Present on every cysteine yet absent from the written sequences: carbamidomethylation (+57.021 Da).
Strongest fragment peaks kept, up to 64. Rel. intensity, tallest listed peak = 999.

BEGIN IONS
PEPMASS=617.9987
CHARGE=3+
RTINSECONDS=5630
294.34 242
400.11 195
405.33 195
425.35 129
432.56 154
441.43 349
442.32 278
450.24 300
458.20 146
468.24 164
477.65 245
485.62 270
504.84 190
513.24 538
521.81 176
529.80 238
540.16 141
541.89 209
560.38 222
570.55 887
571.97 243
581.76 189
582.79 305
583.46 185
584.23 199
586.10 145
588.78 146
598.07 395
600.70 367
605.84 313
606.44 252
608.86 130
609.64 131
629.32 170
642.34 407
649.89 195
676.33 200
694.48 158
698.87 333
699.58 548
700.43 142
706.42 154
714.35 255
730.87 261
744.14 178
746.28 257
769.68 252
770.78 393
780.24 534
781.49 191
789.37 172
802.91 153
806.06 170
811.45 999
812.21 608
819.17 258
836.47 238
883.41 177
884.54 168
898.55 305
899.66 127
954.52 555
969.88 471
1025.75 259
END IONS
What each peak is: 294.34 y2+, 441.43 y3+, 458.20 b5+, 485.62 y8++, 513.24 b11++, 541.89 y9++, 570.55 y4+, 642.34 b13++, 699.58 y5+, 700.43 y5+ M+1, 706.42 b14++, 770.78 b8+, 780.24 b15++, 811.45 y15++, 898.55 y7+, 899.66 y7+ M+1, 954.52 b10+, 1025.75 b11+
Candidates, best first:
1. MVGGIAQIIAAQEEM[+15.9949]LR[+6.0201]	99%
PTMs: oxidation on M15 and a heavy SILAC label on R17
Theoretical neutral mass: 1850.9690 Da
Intensity explained: 40%
Protein match: Talin-1 (Tln1, P26039)
Taxon: Mus musculus
Measured neutral mass: 1850.974 Da
Residues the ladder does not order: M1-V2, G3-I5, A6-I8, L16-R17

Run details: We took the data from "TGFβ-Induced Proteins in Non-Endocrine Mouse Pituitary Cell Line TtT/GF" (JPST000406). The sample was obtained from Mus musculus. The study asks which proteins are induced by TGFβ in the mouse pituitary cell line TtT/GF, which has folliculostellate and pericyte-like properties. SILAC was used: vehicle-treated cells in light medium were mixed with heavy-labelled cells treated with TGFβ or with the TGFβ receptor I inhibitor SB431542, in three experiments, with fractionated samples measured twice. Sample conditions: strain: TtT/GF; material: cultured cells; silac mix: vehicle (light) and TGFβ (heavy); fraction: fraction 5. Enzyme: trypsin. Which instrument? LTQ Orbitrap. Expect fragment mass errors of up to 0.5 m/z.